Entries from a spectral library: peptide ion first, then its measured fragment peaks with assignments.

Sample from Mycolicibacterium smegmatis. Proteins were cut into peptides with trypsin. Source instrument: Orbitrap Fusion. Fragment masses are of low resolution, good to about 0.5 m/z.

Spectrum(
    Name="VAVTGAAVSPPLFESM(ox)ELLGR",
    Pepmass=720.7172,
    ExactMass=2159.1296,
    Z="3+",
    peak_list=[(129.07, 43), (130.08, 43), (143.12, 43, "a2"), (157.17, 31, "y1-18"), (171.06, 37, "b2"), (175.21, 44, "y1"), (185.02, 31), (201.16, 53), (227.15, 33), (230.13, 28, "y4^2+"), (232.13, 52, "y2"), (270.09, 30, "b3"), (301.29, 30), (329.25, 27), (332.12, 32), (369.87, 29), (371.50, 40), (373.20, 32), (400.19, 28, "a5"), (456.26, 31), (464.44, 45), (471.31, 27, "a6"), (497.31, 35), (520.24, 29), (587.27, 31, "y5"), (645.33, 32), (669.88, 30), (671.04, 100), (694.39, 39), (703.05, 75, "y12^2+"), (703.98, 30), (735.30, 32), (741.54, 61), (794.62, 27), (859.53, 28), (895.69, 28, "y17^2+"), (911.34, 28), (1033.51, 29), (1097.47, 29, "y9"), (1127.51, 37)]
)
Chance of being right: 99%